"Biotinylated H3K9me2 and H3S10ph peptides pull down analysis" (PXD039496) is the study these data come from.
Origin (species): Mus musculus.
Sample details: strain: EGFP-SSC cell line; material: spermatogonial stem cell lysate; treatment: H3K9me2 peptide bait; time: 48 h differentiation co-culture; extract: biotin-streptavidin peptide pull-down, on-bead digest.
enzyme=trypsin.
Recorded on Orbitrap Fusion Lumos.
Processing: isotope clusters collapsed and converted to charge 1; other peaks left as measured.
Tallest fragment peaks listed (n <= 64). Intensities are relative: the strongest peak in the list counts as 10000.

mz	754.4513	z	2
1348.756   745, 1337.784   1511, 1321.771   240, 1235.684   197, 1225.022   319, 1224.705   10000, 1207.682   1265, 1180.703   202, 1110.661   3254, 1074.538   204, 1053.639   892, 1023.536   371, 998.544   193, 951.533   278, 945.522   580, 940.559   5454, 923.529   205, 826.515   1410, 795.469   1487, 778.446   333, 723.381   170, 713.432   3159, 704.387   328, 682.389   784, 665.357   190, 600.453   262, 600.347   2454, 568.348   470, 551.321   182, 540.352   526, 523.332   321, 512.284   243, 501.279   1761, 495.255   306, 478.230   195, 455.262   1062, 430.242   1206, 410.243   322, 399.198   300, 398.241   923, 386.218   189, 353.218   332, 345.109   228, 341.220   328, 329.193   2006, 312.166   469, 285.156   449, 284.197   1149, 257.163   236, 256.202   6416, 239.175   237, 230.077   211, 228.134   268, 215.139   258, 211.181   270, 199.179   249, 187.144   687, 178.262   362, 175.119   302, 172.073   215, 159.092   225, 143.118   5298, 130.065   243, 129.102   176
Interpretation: (+57.02)-LLNGINIIVATPGR 70%
Precursor neutral mass: 1506.888 Da
Peaks accounted for: 1224.705 [y12], 256.202 [a2], 940.559 [y9], 143.118 [a1], 1110.661 [y11], 713.432 [y7], 600.347 [y6], 329.193 [y3], 501.279 [y5], 1337.784 [y13], 795.469 [b7], 826.515 [y8], 1207.682 [y12-NH3], 430.242 [y4], 284.197 [b2], 455.262 [b4], 398.241 [b3], 1053.639 [y10], 682.389 [b6], 540.352 [a5], 568.348 [b5], 312.166 [y3-NH3], 285.156 [internal LNG], 778.446 [b7-NH3], 341.220 [internal INI], 175.119 [y1], 399.198 [internal NGIN], 228.134 [internal LN], 172.073 [internal NG], 923.529 [y9-NH3], 665.357 [b6-NH3], 551.321 [b5-NH3]